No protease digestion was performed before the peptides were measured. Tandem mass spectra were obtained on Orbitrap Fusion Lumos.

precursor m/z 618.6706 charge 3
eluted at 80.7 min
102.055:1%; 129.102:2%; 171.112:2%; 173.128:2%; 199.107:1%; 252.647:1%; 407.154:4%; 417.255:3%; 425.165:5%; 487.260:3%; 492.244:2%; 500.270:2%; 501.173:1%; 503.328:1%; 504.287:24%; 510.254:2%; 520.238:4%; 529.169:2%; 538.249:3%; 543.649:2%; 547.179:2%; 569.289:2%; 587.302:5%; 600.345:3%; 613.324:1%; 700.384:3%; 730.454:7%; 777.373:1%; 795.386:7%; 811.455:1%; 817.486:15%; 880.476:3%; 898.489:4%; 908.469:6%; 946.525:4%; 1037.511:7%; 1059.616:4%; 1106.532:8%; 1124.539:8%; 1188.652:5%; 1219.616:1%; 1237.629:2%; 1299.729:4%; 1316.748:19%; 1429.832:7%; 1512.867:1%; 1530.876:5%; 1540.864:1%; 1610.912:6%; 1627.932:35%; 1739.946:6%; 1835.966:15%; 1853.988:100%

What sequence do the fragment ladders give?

Neutral mass 1852.990 Da (precursor m/z 618.6706, 3+).

y series, reading in from the C-terminus, initial value water plus a proton (19.018):
y ion 417.255: +398.237 = an unread stretch
y ion 504.287: +87.032 = S
y ion 730.454: +226.167 = maybe L/I + L/I
y ion 817.486: +87.032 = S
y ion 946.525: +129.039 = E
y ion 1059.616: +113.091 = L/I
y ion 1188.652: +129.036 = E
y ion 1316.748: +128.096 = K
y ion 1429.832: +113.084 = L/I
y ion 1530.876: +101.044 = T
y ion 1627.932: +97.056 = P
Step from the final y ion to the whole peptide (MH+): 226.07 = an unread stretch

b-ion ladder, read starting at the N-terminus, from a single proton (1.007):
b ion 425.165: +424.158 = an unread stretch
b ion 538.249: +113.084 = L/I
b ion 795.386: +257.137 = a gap, perhaps E + K, or R + T
b ion 908.469: +113.083 = L/I
b ion 1037.511: +129.042 = E
b ion 1124.539: +87.028 = S
b ion 1237.629: +113.090 = L/I

Between the cleavages of b 1237.629 and y 504.287, by the precursor mass: 113.09 = L/I

Putting the steps together: [gap 226.07]PTLKELESLLS[gap 398.237]. This is not a full sequence. Leu and Ile weigh the same, so both are written L.

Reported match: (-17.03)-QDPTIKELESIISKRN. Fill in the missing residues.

226.07 Da is (-17.03)-QD, whose residues add up to 226.059.
398.237 Da is KRN, whose residues add up to 398.239.
The peptide's calculated mass is 1852.989 Da.

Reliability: 99%
Marked peaks: imm. E = 102.06, PT-CO internal = 171.11, PT internal = 199.11, y4^2+ = 252.65, b4-H2O = 407.15, y3 = 417.26, b4 = 425.17, y4-NH3 = 487.26, KELE internal = 500.27, y4 = 504.29, b9-H2O^2+ = 510.25, b5-H2O = 520.24, b5 = 538.25, y5-NH3 = 600.35, y6 = 730.45, b7-H2O = 777.37, b7 = 795.39, y7 = 817.49, a8 = 880.48, b8 = 908.47, y8 = 946.53, b9 = 1037.51, y9 = 1059.62, b10-H2O = 1106.53, b10 = 1124.54, y10 = 1188.65, b11-H2O = 1219.62, b11 = 1237.63, y11-NH3 = 1299.73, y11 = 1316.75, y12 = 1429.83, y13-H2O = 1512.87, y13 = 1530.88, y14-NH3 = 1610.91, y14 = 1627.93, p = 1853.99